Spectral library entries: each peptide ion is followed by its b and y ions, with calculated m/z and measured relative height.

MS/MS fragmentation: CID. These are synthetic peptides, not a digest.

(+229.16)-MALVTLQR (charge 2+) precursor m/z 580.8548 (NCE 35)
175.119(17) = y1
303.178(5) = y2
361.211(46) = b1
416.262(8) = y3
432.248(41) = b2
517.309(30) = y4
545.332(71) = b3
616.378(37) = y5
644.400(83) = b4
729.462(46) = y6
745.448(83) = b5
800.499(100) = y7
858.532(33) = b6
986.591(47) = b7

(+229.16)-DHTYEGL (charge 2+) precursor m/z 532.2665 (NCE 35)
189.123(2) = y2
318.166(4) = y3
345.197(2) = b1
360.172(7) = y6^2
373.687(13) = b4^2
438.208(100) = b5^2
466.719(71) = b6^2
481.229(6) = y4
482.256(13) = b2
582.277(2) = y5
583.304(13) = b3
719.336(3) = y6
746.367(26) = b4
875.410(5) = b5
932.431(1) = b6

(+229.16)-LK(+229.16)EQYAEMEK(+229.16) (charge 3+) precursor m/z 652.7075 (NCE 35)
343.254(9) = b1
350.760(12) = b2^2
376.276(50) = y1
479.310(94) = b4^2
505.318(53) = y2
636.359(80) = y3
660.882(100) = b7^2
700.512(5) = b2
726.402(38) = b8^2
765.401(62) = y4
790.923(41) = b9^2
807.434(22) = y9^2
829.555(6) = b3
836.439(58) = y5
957.613(8) = b4
999.502(23) = y6
1120.677(3) = b5
1127.560(12) = y7
1191.714(3) = b6
1256.603(6) = y8
1320.756(5) = b7
1580.839(2) = b9

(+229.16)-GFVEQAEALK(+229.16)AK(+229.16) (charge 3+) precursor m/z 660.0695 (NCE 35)
287.192(10) = b1
376.276(36) = y1
402.789(17) = y3^2
434.260(27) = b2
447.313(56) = y2
459.331(20) = y4^2
494.850(100) = y5^2
533.328(36) = b3
559.371(21) = y6^2
594.889(26) = y7^2
662.371(11) = b4
723.440(36) = y9^2
766.448(95) = b10^2
772.974(32) = y10^2
790.430(28) = b5
801.966(60) = b11^2
804.571(36) = y3
846.508(19) = y11^2
861.467(19) = b6
917.655(14) = y4
988.692(16) = y5
990.509(47) = b7
1061.547(19) = b8
1117.734(11) = y6
1174.631(12) = b9
1188.772(5) = y7
1316.830(1) = y8
1445.873(2) = y9
1531.888(1) = b10

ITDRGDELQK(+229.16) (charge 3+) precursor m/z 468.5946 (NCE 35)
215.139(6) = b2
243.637(33) = b4^2
252.671(28) = y2^2
309.213(16) = y3^2
330.166(4) = b3
373.734(2) = y4^2
376.276(100) = y1
394.183(15) = b7^2
431.248(2) = y5^2
450.725(49) = b8^2
486.267(3) = b4
504.334(91) = y2
514.754(46) = b9^2
537.809(4) = y7^2
543.289(2) = b5
595.322(25) = y8^2
617.418(2) = y3
645.846(29) = y9^2
658.315(4) = b6
787.358(39) = b7
900.442(20) = b8

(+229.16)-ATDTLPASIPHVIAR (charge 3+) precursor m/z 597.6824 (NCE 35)
246.156(1) = y2
298.187(5) = y5^2
301.207(1) = b1
346.714(30) = y6^2
359.240(5) = y3
403.256(3) = y7^2
446.772(5) = y8^2
458.309(11) = y4
482.290(1) = y9^2
517.282(10) = b3
530.817(40) = y10^2
587.359(8) = y11^2
618.330(12) = b4
637.883(2) = y12^2
667.369(5) = b11^2
692.420(100) = y6
695.396(2) = y13^2
716.904(5) = b12^2
731.414(77) = b5
745.920(4) = y14^2
773.446(6) = b13^2
805.504(4) = y7
808.964(4) = b14^2
892.536(8) = y8
899.504(4) = b7
963.573(4) = y9
986.536(6) = b8
1060.626(7) = y10
1099.620(7) = b9